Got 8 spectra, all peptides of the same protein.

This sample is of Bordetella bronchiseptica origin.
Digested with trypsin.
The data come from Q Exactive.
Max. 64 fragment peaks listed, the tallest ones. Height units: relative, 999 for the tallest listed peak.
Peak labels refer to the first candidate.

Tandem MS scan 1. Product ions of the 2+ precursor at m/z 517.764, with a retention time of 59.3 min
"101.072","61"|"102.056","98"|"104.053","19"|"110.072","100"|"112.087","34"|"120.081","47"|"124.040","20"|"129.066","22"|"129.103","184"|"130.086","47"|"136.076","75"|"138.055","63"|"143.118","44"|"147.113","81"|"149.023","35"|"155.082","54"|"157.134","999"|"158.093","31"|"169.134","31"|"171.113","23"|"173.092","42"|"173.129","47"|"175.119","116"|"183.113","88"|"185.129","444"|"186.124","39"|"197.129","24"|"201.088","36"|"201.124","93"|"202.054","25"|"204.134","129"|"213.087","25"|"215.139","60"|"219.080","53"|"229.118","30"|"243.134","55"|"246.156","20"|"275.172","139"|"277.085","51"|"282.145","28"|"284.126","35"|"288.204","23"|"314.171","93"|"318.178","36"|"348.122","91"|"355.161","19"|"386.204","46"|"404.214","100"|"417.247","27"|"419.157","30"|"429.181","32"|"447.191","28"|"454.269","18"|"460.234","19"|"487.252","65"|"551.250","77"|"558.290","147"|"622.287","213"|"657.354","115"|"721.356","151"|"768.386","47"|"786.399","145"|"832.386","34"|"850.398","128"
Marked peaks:
147.11  y1 +K
204.13  y2 +G
275.17  y3 +A
404.21  y4 +E
551.25  y5 +M(+15.99)
622.29  y6 +A
721.36  y7 +V
850.40  y8 +E
185.13  b2 +AL
314.17  b3 +E
129.10  y1-H2O
130.09  y1-NH3
186.12  y2-H2O
386.20  y4-H2O
487.25  y5-CH4SO
558.29  y6-CH4SO
657.35  y7-CH4SO
786.40  y8-CH4SO
832.39  y8-H2O
157.13  a2
101.07  int(AG-CO)
129.07  int(AG)
143.12  int(VA-CO)
171.11  int(VA)
173.09  int(EA-CO)
201.09  int(EA)
201.12  int(EV-CO)
215.14  int(LE-CO)
219.08  int(AM(+15.99))
229.12  int(EV)
243.13  int(LE)
277.09  int(M(+15.99)E)
348.12  int(AM(+15.99)E)
419.16  int(AM(+15.99)EA)
447.19  int(EVAM(+15.99))
102.06  imm. E
104.05  imm. M
Suggested sequence: ALEVAM(+15.99)EAGK
Posterior probability: 99%

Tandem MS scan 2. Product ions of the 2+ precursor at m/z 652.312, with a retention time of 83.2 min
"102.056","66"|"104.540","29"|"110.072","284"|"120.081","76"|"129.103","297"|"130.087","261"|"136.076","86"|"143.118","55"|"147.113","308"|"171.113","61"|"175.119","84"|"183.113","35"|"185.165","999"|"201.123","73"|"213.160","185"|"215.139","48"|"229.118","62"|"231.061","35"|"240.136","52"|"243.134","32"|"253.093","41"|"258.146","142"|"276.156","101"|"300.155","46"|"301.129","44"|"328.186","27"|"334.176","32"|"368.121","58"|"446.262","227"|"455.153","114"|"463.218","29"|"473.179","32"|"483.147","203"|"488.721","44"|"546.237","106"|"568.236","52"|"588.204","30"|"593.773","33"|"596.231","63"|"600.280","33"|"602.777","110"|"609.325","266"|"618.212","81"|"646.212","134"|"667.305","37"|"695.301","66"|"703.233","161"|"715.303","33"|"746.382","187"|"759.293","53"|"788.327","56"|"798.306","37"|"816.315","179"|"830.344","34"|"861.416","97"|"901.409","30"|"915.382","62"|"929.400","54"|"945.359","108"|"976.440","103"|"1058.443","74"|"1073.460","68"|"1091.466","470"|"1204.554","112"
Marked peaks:
147.11  y1 +K
276.16  y2 +E
446.26  y4 +GL
609.33  y5 +Y
746.38  y6 +H
861.42  y7 +D
976.44  y8 +D
488.72  y8^2+
1091.47  y9 +D
546.24  y9^2+
1204.55  y10 +L
602.78  y10^2+
213.16  b2 +VL
328.19  b3 +D
695.30  b6 +DDH
915.38  b8 +YG
129.10  y1-H2O
130.09  y1-NH3
258.15  y2-H2O
1073.46  y9-H2O
593.77  y10-H2O^2+
185.17  a2
667.31  a6
143.12  int(GL-CO)
171.11  int(GL)
201.12  int(LD-CO)
215.14  int(LE-CO)
229.12  int(LD)
231.06  int(DD)
243.13  int(LE)
253.09  int(DH)
300.16  int(GLE)
301.13  int(HY)
334.18  int(YGL)
368.12  int(DDH)
463.22  int(YGLE)
473.18  int(DHYG)
483.15  int(DDDH)
102.06  imm. E
110.07  imm. H
136.08  imm. Y
Suggested sequence: VLDDDHYGLEK
Posterior probability: 99%

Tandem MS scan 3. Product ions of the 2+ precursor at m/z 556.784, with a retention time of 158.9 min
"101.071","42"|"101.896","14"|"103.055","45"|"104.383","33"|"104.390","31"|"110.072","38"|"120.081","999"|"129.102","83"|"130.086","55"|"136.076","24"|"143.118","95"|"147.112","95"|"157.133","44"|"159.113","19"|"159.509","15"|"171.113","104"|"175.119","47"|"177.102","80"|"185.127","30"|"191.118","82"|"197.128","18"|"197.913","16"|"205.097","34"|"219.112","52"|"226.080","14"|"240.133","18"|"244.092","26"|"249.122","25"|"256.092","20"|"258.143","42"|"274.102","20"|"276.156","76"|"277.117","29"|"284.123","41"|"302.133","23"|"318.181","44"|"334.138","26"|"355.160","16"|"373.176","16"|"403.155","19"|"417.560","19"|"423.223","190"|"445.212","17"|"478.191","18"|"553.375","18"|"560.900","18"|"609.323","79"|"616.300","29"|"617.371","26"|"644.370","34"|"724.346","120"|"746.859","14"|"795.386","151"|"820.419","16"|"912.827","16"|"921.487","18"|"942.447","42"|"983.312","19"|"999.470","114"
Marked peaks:
147.11  y1 +K
276.16  y2 +E
423.22  y3 +F
609.32  y5 +SV
724.35  y6 +D
795.39  y7 +A
942.45  y8 +F
999.47  y9 +G
171.11  b2 +LG
318.18  b3 +F
129.10  y1-H2O
130.09  y1-NH3
258.14  y2-H2O
143.12  a2
177.10  int(GF-CO)
191.12  int(FA-CO)
205.10  int(GF)
219.11  int(FA)
249.12  int(FE-CO)
256.09  int(ADS-H2O)
274.10  int(ADS)
277.12  int(FE)
284.12  int(DSV-H2O)
302.13  int(DSV)
334.14  int(FAD)
120.08  imm. F
Suggested sequence: LGFADSVFEK
Posterior probability: 99%

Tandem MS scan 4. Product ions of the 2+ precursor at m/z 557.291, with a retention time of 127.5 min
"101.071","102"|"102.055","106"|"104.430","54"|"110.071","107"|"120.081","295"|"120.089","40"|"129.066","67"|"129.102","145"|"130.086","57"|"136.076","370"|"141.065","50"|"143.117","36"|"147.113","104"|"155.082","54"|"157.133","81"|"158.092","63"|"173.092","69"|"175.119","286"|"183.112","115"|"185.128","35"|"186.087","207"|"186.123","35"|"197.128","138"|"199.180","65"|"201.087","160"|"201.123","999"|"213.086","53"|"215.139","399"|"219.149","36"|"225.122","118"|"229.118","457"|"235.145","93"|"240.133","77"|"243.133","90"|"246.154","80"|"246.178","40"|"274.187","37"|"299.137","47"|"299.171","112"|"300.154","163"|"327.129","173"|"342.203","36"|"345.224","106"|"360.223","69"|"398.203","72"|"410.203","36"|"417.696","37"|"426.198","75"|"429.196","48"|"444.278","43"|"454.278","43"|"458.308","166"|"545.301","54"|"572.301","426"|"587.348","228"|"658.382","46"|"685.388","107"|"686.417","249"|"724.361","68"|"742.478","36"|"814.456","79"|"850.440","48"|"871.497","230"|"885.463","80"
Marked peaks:
147.11  y1 +K
246.18  y2 +V
360.22  y3 +N
572.30  y5 +PD
685.39  y6 +I
885.46  y8 +AE
229.12  b2 +DL
300.15  b3 +A
429.20  b4 +E
129.10  y1-H2O
130.09  y1-NH3
201.12  a2
327.13  int(PDN)
426.20  int(PDNV)
102.06  imm. E
Suggested sequence: DLAEIPDNVK
Posterior probability: 99%
Apparently also in the isolation window: ELGQVEIAVR [z=2] - y1 175.12, b2 243.13, y2 274.19, y3 345.22, y4 458.31, y5 587.35, y6 686.42, y8 871.50

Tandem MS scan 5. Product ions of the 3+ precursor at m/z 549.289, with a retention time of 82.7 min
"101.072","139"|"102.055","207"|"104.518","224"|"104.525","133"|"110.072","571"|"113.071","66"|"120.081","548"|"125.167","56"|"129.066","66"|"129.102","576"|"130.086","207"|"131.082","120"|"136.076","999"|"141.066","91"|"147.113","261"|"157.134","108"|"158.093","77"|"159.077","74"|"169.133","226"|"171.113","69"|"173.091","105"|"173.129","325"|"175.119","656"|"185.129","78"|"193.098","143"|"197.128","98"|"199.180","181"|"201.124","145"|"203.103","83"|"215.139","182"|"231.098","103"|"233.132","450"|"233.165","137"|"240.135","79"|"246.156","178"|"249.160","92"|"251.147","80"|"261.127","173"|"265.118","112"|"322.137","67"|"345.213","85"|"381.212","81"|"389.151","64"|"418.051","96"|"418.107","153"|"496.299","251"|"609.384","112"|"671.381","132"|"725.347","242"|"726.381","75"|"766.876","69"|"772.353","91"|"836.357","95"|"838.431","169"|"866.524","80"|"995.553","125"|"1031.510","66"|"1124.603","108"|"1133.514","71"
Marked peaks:
175.12  y1 +R
246.16  y2 +A
496.30  y4 +HI
609.38  y5 +I
866.52  y7 +EK
995.55  y8 +E
1124.60  y9 +E
201.12  b2 +LS
158.09  y1-NH3
240.14  b3-H2O
173.13  a2
322.14  int(GYT)
102.06  imm. E
110.07  imm. H
136.08  imm. Y
Suggested sequence: LSGYTEEEKIHIAR
Posterior probability: 99%

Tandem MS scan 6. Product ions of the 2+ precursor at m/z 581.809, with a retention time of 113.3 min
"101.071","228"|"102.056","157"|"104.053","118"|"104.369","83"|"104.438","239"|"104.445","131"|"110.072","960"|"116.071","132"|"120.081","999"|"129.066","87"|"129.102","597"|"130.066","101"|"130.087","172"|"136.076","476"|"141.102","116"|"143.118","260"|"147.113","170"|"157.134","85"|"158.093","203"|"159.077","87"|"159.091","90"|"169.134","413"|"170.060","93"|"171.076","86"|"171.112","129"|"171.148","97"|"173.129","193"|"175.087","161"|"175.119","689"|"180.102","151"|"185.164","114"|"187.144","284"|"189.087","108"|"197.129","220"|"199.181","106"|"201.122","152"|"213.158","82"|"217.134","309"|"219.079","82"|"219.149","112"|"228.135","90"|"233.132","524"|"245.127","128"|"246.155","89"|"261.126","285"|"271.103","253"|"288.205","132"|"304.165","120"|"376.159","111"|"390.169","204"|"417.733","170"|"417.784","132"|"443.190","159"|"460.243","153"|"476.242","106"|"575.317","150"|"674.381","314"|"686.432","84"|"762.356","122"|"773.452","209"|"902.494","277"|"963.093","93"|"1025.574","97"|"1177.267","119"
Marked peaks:
175.12  y1 +R
304.17  y2 +E
476.24  y4 +TA
575.32  y5 +V
674.38  y6 +V
773.45  y7 +V
902.49  y8 +E
261.13  b2 +M(+15.99)L
390.17  b3 +E
158.09  y1-NH3
197.13  b2-CH4SO
233.13  a2
102.06  imm. E
104.05  imm. M
Suggested sequence: M(+15.99)LEVVVTAER
Posterior probability: 99%

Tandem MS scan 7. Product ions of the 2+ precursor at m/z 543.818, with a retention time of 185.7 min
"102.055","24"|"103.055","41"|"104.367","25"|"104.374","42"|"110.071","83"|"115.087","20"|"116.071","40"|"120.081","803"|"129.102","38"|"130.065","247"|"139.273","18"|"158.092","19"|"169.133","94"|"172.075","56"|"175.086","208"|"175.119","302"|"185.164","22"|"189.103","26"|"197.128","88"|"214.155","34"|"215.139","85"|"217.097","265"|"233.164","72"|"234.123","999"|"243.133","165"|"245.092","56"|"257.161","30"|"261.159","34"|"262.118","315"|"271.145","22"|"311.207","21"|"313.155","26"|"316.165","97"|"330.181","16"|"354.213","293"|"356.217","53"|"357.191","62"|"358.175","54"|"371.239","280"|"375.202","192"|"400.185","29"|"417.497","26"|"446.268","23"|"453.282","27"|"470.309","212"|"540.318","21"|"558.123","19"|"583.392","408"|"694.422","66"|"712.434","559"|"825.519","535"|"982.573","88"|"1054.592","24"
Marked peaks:
175.12  y1 +R
371.24  y3 +PV
470.31  y4 +V
583.39  y5 +I
712.43  y6 +E
825.52  y7 +L
262.12  b2 +NF
375.20  b3 +L
158.09  y1-NH3
257.16  y2-NH3
354.21  y3-NH3
453.28  y4-NH3
694.42  y6-H2O
245.09  b2-NH3
357.19  b3-H2O
358.18  b3-NH3
234.12  a2
169.13  int(VP-CO)
197.13  int(VP)
215.14  int(LE-CO)
233.16  int(FL-CO)
243.13  int(LE)
261.16  int(FL)
356.22  int(LEI)
102.06  imm. E
120.08  imm. F
Suggested sequence: NFLEIVPVR
Posterior probability: 99%

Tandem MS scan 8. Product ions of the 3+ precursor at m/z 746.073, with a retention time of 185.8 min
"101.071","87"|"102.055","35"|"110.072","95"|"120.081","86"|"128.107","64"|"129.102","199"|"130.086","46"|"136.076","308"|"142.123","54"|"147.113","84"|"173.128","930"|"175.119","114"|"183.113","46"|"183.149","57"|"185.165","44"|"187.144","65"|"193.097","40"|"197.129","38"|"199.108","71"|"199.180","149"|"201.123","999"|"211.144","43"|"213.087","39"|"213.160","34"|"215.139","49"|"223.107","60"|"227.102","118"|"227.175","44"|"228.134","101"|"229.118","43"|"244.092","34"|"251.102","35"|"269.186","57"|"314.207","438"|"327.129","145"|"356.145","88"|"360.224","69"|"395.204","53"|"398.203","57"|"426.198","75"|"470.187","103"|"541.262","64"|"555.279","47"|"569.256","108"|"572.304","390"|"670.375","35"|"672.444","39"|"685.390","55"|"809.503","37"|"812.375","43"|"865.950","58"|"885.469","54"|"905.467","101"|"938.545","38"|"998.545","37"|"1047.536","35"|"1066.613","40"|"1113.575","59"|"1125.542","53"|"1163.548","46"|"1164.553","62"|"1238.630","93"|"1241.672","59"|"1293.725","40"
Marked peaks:
147.11  y1 +K
360.22  y3 +NV
572.30  y5 +PD
685.39  y6 +I
885.47  y8 +AE
998.55  y9 +L
1113.58  y10 +D
1241.67  y11 +K
905.47  y16^2+
201.12  b2 +TV
314.21  b3 +L
129.10  y1-H2O
130.09  y1-NH3
555.28  y5-NH3
183.11  b2-H2O
173.13  a2
183.15  int(IP-CO)
185.17  int(VL-CO)
199.11  int(PE-CO)
199.18  int(LI-CO)
211.14  int(IP)
213.09  int(PD)
213.16  int(VL)
227.10  int(PE)
227.18  int(LI)
229.12  int(DL)
244.09  int(EN)
327.13  int(PDN)
356.15  int(PEE)
426.20  int(PDNV)
470.19  int(PEEN)
569.26  int(PEENV)
102.06  imm. E
Suggested sequence: TVLIPEENVKDLAEIPDNVK
Posterior probability: 99%
Apparently also in the isolation window: LTNGYEVISYIGGEGHNLQEHSVVLVR [z=4] - y1 175.12, b2 215.14, y6 672.44, y7 809.50, y8 938.55, y11 1293.73

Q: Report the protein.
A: Lon protease (lon_2, A0ABR4R9Y2).

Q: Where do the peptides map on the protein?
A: ALEVAMEAGK (42-51), MLEVVVTAER (186-195), VLDDDHYGLEK (321-331), LSGYTEEEKIHIAR (492-505), LGFADSVFEK (665-674), TVLIPEENVKDLAEIPDNVK (746-765), DLAEIPDNVK (756-765), NFLEIVPVR (766-774).

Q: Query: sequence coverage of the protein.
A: Covered: 84 of 817 residues = 10%.